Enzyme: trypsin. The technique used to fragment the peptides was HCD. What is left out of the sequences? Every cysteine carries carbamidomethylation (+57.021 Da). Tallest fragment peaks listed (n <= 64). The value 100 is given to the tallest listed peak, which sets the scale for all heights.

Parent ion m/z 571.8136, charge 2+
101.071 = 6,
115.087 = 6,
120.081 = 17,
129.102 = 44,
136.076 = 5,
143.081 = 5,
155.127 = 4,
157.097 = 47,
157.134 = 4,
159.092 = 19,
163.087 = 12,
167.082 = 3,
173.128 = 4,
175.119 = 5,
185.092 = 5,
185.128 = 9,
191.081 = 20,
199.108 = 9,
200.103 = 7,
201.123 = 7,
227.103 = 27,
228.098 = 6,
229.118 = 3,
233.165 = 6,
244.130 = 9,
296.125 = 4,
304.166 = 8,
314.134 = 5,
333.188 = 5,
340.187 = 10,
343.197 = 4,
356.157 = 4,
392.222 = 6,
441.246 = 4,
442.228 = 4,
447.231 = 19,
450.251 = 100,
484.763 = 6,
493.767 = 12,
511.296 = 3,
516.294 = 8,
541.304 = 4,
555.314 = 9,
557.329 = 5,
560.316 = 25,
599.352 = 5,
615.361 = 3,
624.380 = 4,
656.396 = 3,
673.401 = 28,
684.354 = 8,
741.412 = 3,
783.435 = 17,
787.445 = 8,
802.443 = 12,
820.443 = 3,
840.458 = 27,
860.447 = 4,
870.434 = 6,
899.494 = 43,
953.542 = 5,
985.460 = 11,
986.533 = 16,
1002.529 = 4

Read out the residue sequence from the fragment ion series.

At charge 2+, a precursor m/z of 571.8136 gives a neutral mass of 1141.613 Da.

With water plus a proton (19.018) as the starting point, the y ladder from the C-terminus reads:
y1 175.119: +156.101 = R
y3 333.188: +158.069 = a gap consistent with A + S, or G + T
y4 447.231: +114.043 = N
y5 560.316: +113.085 = L/I
y6 673.401: +113.085 = L/I
y7 802.443: +129.042 = E
y8 899.494: +97.051 = P
y9 986.533: +87.039 = S
How far from the last y ion to MH+? 156.09 = a gap consistent with R, or G + V

Reading from the N-terminal end, the b series starts at a proton (1.007):
b? 157.097: +156.090 = a gap consistent with R, or G + V
b? 244.130: +87.033 = S

These steps get as far as {156.090}SPELLN{158.069}R, leaving the gaps open. Read L as L or I.

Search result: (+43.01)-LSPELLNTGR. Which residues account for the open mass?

156.090 = (+43.01)-L (calculated 156.090)
158.069 = TG (calculated 158.069)
Its calculated mass is 1141.609 Da, and the precursor gives 1141.613.

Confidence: high
Fragment matches: a1 (129.102), b1 (157.097), internal SP-H2O (167.082), y1 (175.119), internal SP (185.092), internal PE-CO (199.108), internal PE (227.103), b2 (244.130), internal SPE-H2O (296.125), internal SPE (314.134), y3 (333.188), internal PEL (340.187), y8-H2O^2 (441.246), y4 (447.231), y8^2 (450.251), y9-H2O^2 (484.763), y9^2 (493.767), y5 (560.316), y6 (673.401), y7 (802.443), y8 (899.494), y9 (986.533)